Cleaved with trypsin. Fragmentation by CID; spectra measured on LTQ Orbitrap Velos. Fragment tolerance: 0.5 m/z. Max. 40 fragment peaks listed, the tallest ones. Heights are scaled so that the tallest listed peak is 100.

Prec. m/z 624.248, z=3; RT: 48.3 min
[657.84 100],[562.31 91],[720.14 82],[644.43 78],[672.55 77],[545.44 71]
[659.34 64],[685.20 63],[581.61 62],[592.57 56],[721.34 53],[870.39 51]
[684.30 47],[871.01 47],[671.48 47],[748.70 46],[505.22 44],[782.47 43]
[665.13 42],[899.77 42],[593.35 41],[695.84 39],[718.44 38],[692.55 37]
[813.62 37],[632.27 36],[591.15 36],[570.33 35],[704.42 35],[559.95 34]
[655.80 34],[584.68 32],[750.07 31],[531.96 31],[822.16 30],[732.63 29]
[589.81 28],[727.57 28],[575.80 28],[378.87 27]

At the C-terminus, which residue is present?
The residue is arginine (R).

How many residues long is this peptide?
17 residues in total.

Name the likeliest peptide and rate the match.
MDWPHDPDGEEGSEGGR (confidence 0.99)

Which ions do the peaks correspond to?
505.22 [y5]; 545.44 [y11^2]; 562.31 [y6]; 591.15 [b10^2]; 671.48 [y13^2]; 720.14 [y14^2]; 727.57 [b13^2]; 782.47 [b6]; 870.39 [y16^2]

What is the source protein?
Uncharacterized protein (JK351_05140, A0A8T5CY16), residues 1 to 17 (shared; other genes: 2).